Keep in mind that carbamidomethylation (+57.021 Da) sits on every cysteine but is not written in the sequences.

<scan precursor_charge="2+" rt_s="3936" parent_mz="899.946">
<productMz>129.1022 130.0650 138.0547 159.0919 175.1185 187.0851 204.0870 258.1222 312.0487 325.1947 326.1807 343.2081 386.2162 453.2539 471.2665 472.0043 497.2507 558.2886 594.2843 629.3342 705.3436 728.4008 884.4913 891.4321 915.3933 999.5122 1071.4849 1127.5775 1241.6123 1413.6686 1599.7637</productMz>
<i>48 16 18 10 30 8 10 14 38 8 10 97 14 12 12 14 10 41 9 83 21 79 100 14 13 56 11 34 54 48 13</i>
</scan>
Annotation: y1 +R 175.1185, y3 +PA 343.2081, y4 +Q 471.2665, y6 +AS 629.3342, y7 +V 728.4008, y9 +GV 884.4913, y10 +D 999.5122, y11 +Q 1127.5775, y14 +GN(deam)N 1413.6686, b3 +KAW 386.2162, b8 915.3933, b10 +GV 1071.4849, y3-H2O 325.1947, y3-NH3 326.1807, y4-H2O 453.2539, prec-NH3 2+ 891.4321, internal AW 258.1222, imm W 159.0919
First choice: KAWGN(deam)NQDGVVASQPAR (80%); or KAWGNN(deam)QDGVVASQPAR (15%)

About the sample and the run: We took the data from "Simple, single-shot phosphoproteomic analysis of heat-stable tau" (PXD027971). The study covers Macaca mulatta and Rattus norvegicus. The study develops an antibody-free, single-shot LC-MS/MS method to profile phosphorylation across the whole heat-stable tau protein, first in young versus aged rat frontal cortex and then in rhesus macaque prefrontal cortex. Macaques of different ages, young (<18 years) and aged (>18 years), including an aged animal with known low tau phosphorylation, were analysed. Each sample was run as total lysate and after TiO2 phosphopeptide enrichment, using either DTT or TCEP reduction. Experimental condition: material: dorsolateral prefrontal cortex; time: 15.5 years of age; age group: young; extract: heat-stable fraction, total lysate (unenriched). Digestion of the proteins employed trypsin. Instrument | Q Exactive.